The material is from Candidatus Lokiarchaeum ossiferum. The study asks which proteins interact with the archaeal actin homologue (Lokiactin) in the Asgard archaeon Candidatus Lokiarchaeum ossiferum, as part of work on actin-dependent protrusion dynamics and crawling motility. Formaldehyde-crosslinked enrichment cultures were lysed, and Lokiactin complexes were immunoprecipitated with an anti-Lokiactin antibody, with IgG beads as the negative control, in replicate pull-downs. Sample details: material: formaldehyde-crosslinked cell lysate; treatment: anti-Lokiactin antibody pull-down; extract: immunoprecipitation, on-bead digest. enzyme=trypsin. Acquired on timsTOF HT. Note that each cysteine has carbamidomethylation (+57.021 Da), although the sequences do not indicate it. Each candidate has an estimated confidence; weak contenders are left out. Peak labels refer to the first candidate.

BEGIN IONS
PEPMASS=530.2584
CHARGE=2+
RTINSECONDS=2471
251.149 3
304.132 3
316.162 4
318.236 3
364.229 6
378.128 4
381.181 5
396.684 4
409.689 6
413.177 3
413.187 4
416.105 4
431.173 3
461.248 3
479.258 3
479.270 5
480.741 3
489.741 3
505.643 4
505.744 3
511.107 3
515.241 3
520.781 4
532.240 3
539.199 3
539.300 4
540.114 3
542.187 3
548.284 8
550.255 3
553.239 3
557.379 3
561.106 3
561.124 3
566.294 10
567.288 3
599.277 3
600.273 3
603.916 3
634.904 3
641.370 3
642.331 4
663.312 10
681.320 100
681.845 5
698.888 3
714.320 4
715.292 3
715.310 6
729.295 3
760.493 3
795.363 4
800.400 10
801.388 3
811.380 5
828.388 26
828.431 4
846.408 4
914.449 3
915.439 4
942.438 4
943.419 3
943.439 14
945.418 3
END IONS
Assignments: 251.149 is b2+ +HI | 364.229 is b3+ +I | 479.258 is b4+ +D | 566.294 is b5+ +S | 681.320 is b6+ +D | 828.388 is b7+ +F | 942.438 is b8+ +N | 461.248 is b4-H2O+ | 548.284 is b5-H2O+ | 663.312 is b6-H2O+ | 431.173 is IDSD internal
Putative IDs:
1) HIIDSDFNV (99%)
Modifications: none | Theoretical neutral mass: 1058.5033 Da | Backbone bonds with an ion: 7 of 8 | Taxon: Candidatus Lokiarchaeum | Neutral mass: 1058.502 Da | Cleavage: one end was not made by the enzyme